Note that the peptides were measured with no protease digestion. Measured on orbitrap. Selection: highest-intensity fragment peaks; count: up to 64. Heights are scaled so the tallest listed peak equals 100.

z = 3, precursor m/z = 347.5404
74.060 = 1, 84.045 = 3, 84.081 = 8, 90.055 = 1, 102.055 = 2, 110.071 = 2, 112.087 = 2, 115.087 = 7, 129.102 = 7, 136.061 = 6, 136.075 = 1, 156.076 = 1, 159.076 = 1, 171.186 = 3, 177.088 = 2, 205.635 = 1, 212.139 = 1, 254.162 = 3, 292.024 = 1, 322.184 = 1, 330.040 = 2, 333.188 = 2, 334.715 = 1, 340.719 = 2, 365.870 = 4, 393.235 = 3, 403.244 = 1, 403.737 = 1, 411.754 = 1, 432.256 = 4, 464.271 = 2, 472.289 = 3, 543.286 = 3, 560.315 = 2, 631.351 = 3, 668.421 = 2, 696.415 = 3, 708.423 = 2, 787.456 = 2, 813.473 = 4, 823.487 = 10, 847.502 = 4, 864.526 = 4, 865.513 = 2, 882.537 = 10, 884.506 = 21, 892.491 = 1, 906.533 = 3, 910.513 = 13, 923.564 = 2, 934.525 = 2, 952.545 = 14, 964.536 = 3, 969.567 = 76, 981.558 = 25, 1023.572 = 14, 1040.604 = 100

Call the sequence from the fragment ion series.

Neutral precursor mass: 1039.599 Da, from m/z 347.5404 at charge 3+.

Here is the y series, read from the C-terminus and starting from water plus a proton (19.018):
y1 90.055: +71.037 = A
y2 177.088: +87.033 = S
y3 333.188: +156.100 = R
y4 432.256: +99.068 = V
y5 560.315: +128.059 = Q
y6 631.351: +71.036 = A
y7 787.456: +156.105 = R
y8 884.506: +97.050 = P
Beyond the last y ion, up to the whole peptide (MH+): 156.10 = R

b ions, from the N-terminus, starting at a proton (1.007):
b2 254.162: +253.155 = possibly P + R
b 708.423: +454.261 = a stretch that the mass alone does not identify
b 864.526: +156.103 = R
MH+ minus water minus the last b ion: 158.07 = possibly A + S, or G + T

Matched peptide: RPRAQVRSA. Calculated mass: 1039.600 Da.

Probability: 99%
What each peak is:
1040.604 → precursor
884.506 → y8
864.526 → b7
432.256 → y4
847.502 → b7-NH3
631.351 → y6
393.235 → b3-NH3
543.286 → y5-NH3
254.162 → b2
84.045 → Imm-Q-NH3
112.087 → Imm-R-NH3
708.423 → b6
787.456 → y7
934.525 → b8-NH3
333.188 → y3
177.088 → y2
560.315 → y5
464.271 → b4-NH3
90.055 → y1
159.076 → y2-H2O
205.635 → b3++